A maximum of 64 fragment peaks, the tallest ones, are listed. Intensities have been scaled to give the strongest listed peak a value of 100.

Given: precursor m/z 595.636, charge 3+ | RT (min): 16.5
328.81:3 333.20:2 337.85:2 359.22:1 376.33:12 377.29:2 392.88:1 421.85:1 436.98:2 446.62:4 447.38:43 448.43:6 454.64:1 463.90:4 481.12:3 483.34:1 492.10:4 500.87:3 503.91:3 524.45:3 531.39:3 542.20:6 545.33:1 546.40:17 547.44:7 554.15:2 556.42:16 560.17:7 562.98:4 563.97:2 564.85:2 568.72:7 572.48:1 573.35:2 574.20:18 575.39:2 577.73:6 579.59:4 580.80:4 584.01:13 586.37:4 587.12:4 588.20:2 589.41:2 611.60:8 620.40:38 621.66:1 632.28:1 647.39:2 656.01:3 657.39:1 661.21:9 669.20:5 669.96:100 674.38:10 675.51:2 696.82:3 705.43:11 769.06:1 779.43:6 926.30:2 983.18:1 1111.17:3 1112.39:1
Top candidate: (tmt)-EGDTM(ox)M(ox)GQQVAK(tmt) [99%]
Elemental formula: C67[13C]8H127N17[15N]2O26S2
Theoretical neutral mass: 1783.8850 Da
Explained intensity: 63%
Cleavages seen: 7 of 11
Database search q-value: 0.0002
Protein: Prostaglandin reductase 1 (PTGR1, Q14914)
Species: Homo sapiens
Precursor neutral mass: 1783.886 Da
Order taken from the database: E1-D3, T4-M5, G7-Q8
Peak identities: b(10)(2+) 669.96 | y(2) 447.38 | b(9)(2+) 620.40 | y(3) 546.40 | b(8)(2+) 556.42 | y(1) 376.33 | y(4) 674.38 | b(10)-H2O(2+) or b(10)-NH3(2+) 661.21 | b(9)-H2O(2+) 611.60 | y(2) isotope 448.43 | b(5) 779.43 | b(6)(2+) 463.90 | y(7)(2+) 503.91 | b(3) 531.39 | y(4) isotope 675.51 | y(4)(2+) 337.85 | y(1) isotope 377.29

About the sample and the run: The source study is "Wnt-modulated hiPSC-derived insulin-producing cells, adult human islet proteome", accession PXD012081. The sample analysed here came from Homo sapiens. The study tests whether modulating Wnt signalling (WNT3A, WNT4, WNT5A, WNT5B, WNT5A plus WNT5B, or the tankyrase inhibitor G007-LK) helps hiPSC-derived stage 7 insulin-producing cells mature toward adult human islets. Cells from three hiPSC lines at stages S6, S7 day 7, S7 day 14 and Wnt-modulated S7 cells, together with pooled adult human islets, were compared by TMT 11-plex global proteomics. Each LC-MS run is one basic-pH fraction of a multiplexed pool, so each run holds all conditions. Sample details: run type: fraction series; material: hiPSC-derived pancreatic endocrine cells and adult pancreatic islets (mixed in TMT pool); extract: basic pH reversed-phase peptide fraction. Protease for the digest: trypsin. The instrument was Orbitrap Fusion, and the fragmentation method was CID. Fragment tolerance: 0.5 m/z.